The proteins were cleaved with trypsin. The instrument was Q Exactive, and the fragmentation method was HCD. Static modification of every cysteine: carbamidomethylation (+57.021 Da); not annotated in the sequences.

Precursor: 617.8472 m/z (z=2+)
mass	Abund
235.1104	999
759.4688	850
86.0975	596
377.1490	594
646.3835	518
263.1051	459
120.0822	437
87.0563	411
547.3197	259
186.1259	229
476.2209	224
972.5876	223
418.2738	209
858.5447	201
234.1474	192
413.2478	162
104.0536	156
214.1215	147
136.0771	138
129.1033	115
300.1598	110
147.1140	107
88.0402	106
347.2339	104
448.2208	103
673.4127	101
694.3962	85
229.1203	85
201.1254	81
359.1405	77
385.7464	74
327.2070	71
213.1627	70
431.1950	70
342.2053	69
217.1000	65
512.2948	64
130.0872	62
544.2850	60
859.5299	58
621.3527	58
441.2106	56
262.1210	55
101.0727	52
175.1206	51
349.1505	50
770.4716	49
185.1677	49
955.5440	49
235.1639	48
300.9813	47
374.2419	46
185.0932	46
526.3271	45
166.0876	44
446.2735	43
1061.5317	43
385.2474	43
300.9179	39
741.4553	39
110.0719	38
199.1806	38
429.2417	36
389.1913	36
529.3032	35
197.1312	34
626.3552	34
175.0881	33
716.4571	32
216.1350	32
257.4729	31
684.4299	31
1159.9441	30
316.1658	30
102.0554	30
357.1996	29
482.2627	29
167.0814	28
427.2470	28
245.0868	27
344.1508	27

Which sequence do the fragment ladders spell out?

Precursor neutral mass is 1233.680 Da (m/z 617.8472, charge state 2+).

y fragments, read from the C-terminus, starting with one water and one proton (19.018):
y1 147.1140: +128.0962 = K
y2 234.1474: +87.0334 = S
y3 347.2339: +113.0865 = L/I
y4 418.2738: +71.0399 = A
y5 547.3197: +129.0459 = E
y6 646.3835: +99.0638 = V
y7 759.4688: +113.0853 = L/I
y8 858.5447: +99.0759 = V
y9 972.5876: +114.0429 = N
Going from the last y ion to the whole peptide (MH+): 262.10 = a gap that could be D + F, or M + M

From a start of one proton (1.007), the b ions read from the N-terminal end:
b2 263.1051: +262.0978 = a gap that could be D + F, or M + M
b3 377.1490: +114.0439 = N
b4 476.2209: +99.0719 = V

That gives [262.0978]NVLVEALSK; these steps do not settle the rest. L = Leu or Ile.

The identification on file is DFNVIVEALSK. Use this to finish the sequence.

262.0978 = DF (calculated 262.095)
Calculated mass 1233.661 Da; observed 1233.680 Da.

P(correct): 99%
Fragment ions: 86.0975 (imm. L/I) | 87.0563 (imm. N) | 88.0402 (a1) | 102.0554 (imm. E) | 120.0822 (imm. F) | 129.1033 (y1-H2O) | 130.0872 (y1-NH3) | 147.1140 (y1) | 185.1677 (internal VI-CO) | 186.1259 (internal NV-CO) | 201.1254 (internal LS) | 213.1627 (internal VI) | 214.1215 (internal NV) | 216.1350 (y2-H2O) | 229.1203 (internal VE) | 234.1474 (y2) | 235.1104 (a2) | 262.1210 (internal FN) | 263.1051 (b2) | 300.1598 (internal VEA) | 327.2070 (internal NVI) | 342.2053 (internal IVE) | 347.2339 (y3) | 349.1505 (a3) | 359.1405 (b3-H2O) | 377.1490 (b3) | 418.2738 (y4) | 448.2208 (a4) | 476.2209 (b4) | 529.3032 (y5-H2O) | 547.3197 (y5) | 646.3835 (y6) | 741.4553 (y7-H2O) | 759.4688 (y7) | 858.5447 (y8) | 955.5440 (y9-NH3) | 972.5876 (y9)